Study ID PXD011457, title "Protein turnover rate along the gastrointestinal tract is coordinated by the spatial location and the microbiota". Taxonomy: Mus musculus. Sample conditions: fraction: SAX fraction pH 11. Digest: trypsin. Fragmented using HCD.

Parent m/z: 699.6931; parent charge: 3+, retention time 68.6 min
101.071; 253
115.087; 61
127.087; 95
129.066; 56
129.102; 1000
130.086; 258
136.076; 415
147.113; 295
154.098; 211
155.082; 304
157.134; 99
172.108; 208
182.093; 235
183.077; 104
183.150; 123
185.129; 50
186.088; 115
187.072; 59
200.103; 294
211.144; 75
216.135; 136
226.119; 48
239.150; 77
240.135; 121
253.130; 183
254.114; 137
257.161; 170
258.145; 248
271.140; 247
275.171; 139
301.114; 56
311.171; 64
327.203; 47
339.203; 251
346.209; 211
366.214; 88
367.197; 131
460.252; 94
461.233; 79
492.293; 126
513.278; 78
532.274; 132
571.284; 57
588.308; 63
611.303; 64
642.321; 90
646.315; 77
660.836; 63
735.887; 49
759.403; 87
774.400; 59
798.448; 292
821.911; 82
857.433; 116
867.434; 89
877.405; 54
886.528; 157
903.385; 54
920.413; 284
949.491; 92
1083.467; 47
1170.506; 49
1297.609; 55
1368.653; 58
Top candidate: QAALAGN[Deamidated]DRNINVLNADAQK, 80%; else QAALAGNDRNIN[Deamidated]VLNADAQK, 10%; else QAALAGNDRN[Deamidated]INVLNADAQK, 5%
From protein: Golgi membrane protein 1 (Golm1, Q91XA2) | Organism: Mus musculus | Measured neutral mass: 2096.057 Da
Annotated peaks (top candidate):
147.113,y1
275.171,y2
346.209,y3
461.233,y4
532.274,y5
646.315,y6
759.403,y7
735.887,y13 2+
821.911,y15 2+
857.433,y16 2+
949.491,y18 2+
200.103,b2
271.140,b3
129.102,y1-H2O
130.086,y1-NH3
257.161,y2-H2O
258.145,y2-NH3
182.093,b2-H2O
183.077,b2-NH3
253.130,b3-H2O
254.114,b3-NH3
366.214,b4-H2O
367.197,b4-NH3
611.303,b12-H2O 2+
660.836,b13-H2O 2+
774.400,b15-H2O 2+
867.434,b17-H2O 2+
101.071,a1
172.108,a2
129.066,internal AG
157.134,internal AL-CO
185.129,internal AL
186.088,internal NA
187.072,internal AD
301.114,internal NAD
327.203,internal INV